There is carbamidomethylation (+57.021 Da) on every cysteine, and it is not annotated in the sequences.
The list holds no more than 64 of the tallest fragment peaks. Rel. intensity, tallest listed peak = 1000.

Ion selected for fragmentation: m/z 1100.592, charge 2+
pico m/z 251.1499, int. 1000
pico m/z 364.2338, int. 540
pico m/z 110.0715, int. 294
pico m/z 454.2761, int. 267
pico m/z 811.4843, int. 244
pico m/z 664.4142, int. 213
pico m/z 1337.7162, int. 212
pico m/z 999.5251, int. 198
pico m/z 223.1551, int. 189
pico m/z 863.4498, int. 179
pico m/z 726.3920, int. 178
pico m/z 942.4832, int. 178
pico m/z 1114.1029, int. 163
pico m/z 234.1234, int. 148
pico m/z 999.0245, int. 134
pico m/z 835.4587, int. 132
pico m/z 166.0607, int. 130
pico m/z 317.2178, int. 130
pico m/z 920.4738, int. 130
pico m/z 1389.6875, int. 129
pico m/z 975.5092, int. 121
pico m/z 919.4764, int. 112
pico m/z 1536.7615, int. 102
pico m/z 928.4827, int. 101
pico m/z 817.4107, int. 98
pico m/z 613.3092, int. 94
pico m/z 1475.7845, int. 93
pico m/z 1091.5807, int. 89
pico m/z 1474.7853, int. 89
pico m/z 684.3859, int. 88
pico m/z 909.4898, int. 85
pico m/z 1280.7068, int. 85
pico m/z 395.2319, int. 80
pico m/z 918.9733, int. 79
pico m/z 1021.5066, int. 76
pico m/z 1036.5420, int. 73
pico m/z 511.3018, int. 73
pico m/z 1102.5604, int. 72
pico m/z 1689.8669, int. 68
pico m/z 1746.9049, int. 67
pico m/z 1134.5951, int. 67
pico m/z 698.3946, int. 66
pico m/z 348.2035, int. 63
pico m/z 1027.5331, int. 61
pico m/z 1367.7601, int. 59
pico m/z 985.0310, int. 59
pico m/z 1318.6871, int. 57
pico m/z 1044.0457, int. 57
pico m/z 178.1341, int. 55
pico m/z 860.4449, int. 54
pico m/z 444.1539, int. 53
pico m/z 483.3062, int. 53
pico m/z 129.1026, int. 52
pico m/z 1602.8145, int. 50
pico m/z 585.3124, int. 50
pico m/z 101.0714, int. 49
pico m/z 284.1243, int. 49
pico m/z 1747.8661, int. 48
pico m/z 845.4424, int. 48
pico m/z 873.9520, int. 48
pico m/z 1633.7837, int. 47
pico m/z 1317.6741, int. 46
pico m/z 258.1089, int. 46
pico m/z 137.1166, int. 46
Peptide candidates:
- LHIFSGAHGPEKDFPLHLGK - 0.99
Backbone bonds with an ion: 14 of 19
Species: Homo sapiens
Stretches of unproven order: S5-A7, P10-D13
Labelled peaks:
m/z 317.2178: y3+ +LGK
m/z 454.2761: y4+ +H
m/z 664.4142: y6+ +PL
m/z 811.4843: y7+ +F
m/z 1280.7068: y11+
m/z 1337.7162: y12+ +G
m/z 1474.7853: y13+ +H
m/z 1689.8669: y16+ +SGA
m/z 845.4424: y16++
m/z 918.9733: y17++ +F
m/z 975.5092: y18++ +I
m/z 1044.0457: y19++ +H
m/z 251.1499: b2+ +LH
m/z 364.2338: b3+ +I
m/z 511.3018: b4+ +F
m/z 726.3920: b7+ +SGA
m/z 863.4498: b8+ +H
m/z 920.4738: b9+ +G
m/z 1389.6875: b13+
m/z 1536.7615: b14+ +F
m/z 817.4107: b15++ +P
m/z 1746.9049: b16+ +L
m/z 873.9520: b16++
m/z 942.4832: b17++ +H
m/z 999.0245: b18++ +L
m/z 1027.5331: b19++ +G
m/z 129.1026: y1-H2O+
m/z 909.4898: y8-NH3+
m/z 999.5251: b10-H2O+
m/z 223.1551: a2+
m/z 483.3062: a4+
m/z 698.3946: a7+
m/z 835.4587: a8+
m/z 1091.5807: precursor-H2O++
m/z 284.1243: GPE internal
m/z 348.2035: PLH internal
m/z 110.0715: imm(H)
m/z 919.4764: y17++ isotope
m/z 1475.7845: y13+ isotope

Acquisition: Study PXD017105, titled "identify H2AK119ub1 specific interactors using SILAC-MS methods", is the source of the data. The sample derives from Homo sapiens. Recorded for this sample: strain: HEK293T; material: nuclear extract pull-down; extract: mononucleosome pull-down, in-gel digest; bait: H2AK119ub1 mononucleosome and unmodified H2A mononucleosome mixed. The enzyme used for digestion was trypsin. Instrument: Q Exactive, HCD.